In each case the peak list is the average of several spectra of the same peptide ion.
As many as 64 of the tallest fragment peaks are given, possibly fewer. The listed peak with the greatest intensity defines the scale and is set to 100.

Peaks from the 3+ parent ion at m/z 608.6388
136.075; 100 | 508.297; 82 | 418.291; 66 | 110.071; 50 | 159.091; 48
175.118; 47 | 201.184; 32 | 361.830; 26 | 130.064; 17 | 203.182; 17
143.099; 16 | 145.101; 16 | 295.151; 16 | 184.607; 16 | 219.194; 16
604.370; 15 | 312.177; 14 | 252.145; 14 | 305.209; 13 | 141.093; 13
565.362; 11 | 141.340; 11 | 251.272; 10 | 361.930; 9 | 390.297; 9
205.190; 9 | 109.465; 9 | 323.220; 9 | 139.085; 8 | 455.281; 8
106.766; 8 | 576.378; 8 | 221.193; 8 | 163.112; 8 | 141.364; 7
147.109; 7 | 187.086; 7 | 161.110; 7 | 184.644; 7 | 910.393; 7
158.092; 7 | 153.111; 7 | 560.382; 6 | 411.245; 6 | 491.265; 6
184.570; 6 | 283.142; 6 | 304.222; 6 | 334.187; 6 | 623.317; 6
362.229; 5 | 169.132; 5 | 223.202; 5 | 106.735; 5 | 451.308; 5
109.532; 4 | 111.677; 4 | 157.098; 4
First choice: [+304.2054]-IWFYGDDDPVHR [99%]
Chemical formula: C78[13C]7H118N21[15N]O23
Cleavages seen: 8 of 11
Order not shown by the fragments: F3-Y4, G5-D7
Assigned peaks:
136.075; 100 "Y immonium" | 508.297; 82 "y(4)" | 418.291; 66 "b(1)" | 110.071; 50 "H immonium" | 159.091; 48 "W immonium"
175.118; 47 "y(1)" | 201.184; 32 "?" | 361.830; 26 "?" | 130.064; 17 "?" | 203.182; 17 "?"
143.099; 16 "?" | 145.101; 16 "?" | 295.151; 16 "y(2)-NH3" | 184.607; 16 "?" | 219.194; 16 "?"
604.370; 15 "b(2)" | 312.177; 14 "y(2)" | 252.145; 14 "?" | 305.209; 13 "tag ion" | 141.093; 13 "?"
565.362; 11 "?" | 141.340; 11 "?" | 251.272; 10 "?" | 361.930; 9 "?" | 390.297; 9 "a(1)"
205.190; 9 "?" | 109.465; 9 "?" | 323.220; 9 "?" | 139.085; 8 "?" | 455.281; 8 "?"
106.766; 8 "?" | 576.378; 8 "a(2)" | 221.193; 8 "?" | 163.112; 8 "?" | 141.364; 7 "?"
147.109; 7 "?" | 187.086; 7 "?" | 161.110; 7 "?" | 184.644; 7 "?" | 910.393; 7 "y(8)"
158.092; 7 "y(1)-NH3" | 153.111; 7 "?" | 560.382; 6 "?" | 411.245; 6 "y(3)" | 491.265; 6 "y(4)-NH3"
184.570; 6 "?" | 283.142; 6 "?" | 304.222; 6 "?" | 334.187; 6 "internal-PVH" | 623.317; 6 "y(5)"
362.229; 5 "?" | 169.132; 5 "?" | 223.202; 5 "?" | 106.735; 5 "?" | 451.308; 5 "?"
109.532; 4 "?" | 111.677; 4 "?" | 157.098; 4 "?"

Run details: The sample material stems from Arabidopsis thaliana. Fragmentation type: HCD.